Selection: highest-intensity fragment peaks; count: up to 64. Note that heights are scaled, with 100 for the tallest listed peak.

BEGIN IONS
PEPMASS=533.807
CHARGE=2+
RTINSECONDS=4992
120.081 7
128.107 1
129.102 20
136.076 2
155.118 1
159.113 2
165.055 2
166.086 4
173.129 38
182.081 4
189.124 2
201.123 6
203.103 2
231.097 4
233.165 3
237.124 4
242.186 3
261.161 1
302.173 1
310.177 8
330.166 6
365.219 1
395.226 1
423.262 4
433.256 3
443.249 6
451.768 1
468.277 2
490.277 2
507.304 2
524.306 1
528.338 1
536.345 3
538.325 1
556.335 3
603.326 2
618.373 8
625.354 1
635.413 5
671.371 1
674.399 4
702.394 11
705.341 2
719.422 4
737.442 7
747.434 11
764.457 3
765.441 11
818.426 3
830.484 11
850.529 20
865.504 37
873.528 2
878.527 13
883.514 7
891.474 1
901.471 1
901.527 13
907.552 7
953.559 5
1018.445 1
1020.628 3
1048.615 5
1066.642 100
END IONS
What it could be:
* AIRDFVKAF | 0.80
* DRAFLVKAF | 0.10
More than one sequence is compatible with the scan.
Assigned peaks for the first candidate: y1 = 166.086; y2 = 237.124; y3 = 365.219; b5 = 603.326; b6 = 702.394; b7 = 830.484; b8 = 901.527; b8-H2O = 883.514; a6 = 674.399; a8 = 873.528; Imm-F = 120.081
Another precursor seems to contribute: TVTEVLLKY, 2+, precursor 533.31. Ions: y1 = 182.081; b2 = 201.123; b3 = 302.173; y2 = 310.177; y3 = 423.262; y4 = 536.345; y5 = 635.413; y6 = 764.457; y7 = 865.504

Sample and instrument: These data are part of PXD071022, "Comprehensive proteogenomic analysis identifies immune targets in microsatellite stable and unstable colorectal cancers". In terms of species, the sample is from Homo sapiens. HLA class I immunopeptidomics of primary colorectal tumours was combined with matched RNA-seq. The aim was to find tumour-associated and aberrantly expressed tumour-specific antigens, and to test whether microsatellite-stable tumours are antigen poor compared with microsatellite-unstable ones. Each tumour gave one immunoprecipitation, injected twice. Sample details: material: primary tumor tissue (colon); clinical group: colorectal adenocarcinoma; extract: HLA class I peptides (W6/32 immunoprecipitation). No protease step here; the peptides were measured undigested. The spectra were recorded on Orbitrap Ascend.